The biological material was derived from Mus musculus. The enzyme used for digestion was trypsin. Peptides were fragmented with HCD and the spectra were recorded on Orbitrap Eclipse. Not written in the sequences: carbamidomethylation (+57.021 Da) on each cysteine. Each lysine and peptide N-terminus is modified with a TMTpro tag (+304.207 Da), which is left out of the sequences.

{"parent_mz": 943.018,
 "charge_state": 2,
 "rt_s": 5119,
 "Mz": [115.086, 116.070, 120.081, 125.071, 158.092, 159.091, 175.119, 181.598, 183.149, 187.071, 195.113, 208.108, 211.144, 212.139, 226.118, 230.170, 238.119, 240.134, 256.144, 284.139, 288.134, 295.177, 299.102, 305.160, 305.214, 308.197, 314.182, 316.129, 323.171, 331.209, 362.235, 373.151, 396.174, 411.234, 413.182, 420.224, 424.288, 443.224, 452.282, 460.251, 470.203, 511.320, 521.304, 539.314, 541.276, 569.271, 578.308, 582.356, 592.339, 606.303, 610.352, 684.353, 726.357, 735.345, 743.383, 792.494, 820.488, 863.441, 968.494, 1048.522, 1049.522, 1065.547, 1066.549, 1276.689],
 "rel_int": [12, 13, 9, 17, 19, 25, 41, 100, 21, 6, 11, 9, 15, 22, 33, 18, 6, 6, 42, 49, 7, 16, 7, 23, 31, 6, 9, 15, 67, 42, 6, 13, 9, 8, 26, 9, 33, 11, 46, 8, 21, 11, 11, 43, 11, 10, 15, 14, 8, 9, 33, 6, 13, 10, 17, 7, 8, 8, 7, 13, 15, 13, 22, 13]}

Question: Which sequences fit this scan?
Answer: FSAPLPPQPWEGVR
Assignment confidence: 0.99

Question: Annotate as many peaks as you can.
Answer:
ion	m/z
int PPQ	323.171
b1	452.282
b2	539.314
y3	331.209
y1	175.119
a1	424.288
b3	610.352
intact tag	305.214
int PWE	413.182
W immonium	159.091
int PWEG	470.203
y1-NH3	158.092
y6	743.383
y9-NH3 M+1	1049.522
a3	582.356
int WEG	373.151
y9	1065.547
y9-NH3	1048.522
y6-NH3	726.357
y4-NH3	443.224
a2	511.320
b2-H2O	521.304
int PWEGV	569.271
int PPQPWE	735.345
y3-NH3	314.182
int PPQPW	606.303
F immonium	120.081
int PPQP	420.224
b3-H2O	592.339
y4	460.251
b5	820.488
a5	792.494
y8	968.494
int PLP	308.197

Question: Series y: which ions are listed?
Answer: y1, y3, y4, y6, y8 and y9.

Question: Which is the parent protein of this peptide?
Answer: Carboxylesterase 3A (Ces3a, Q63880), residues 78 to 91 (not unique: other genes encoding it, 1).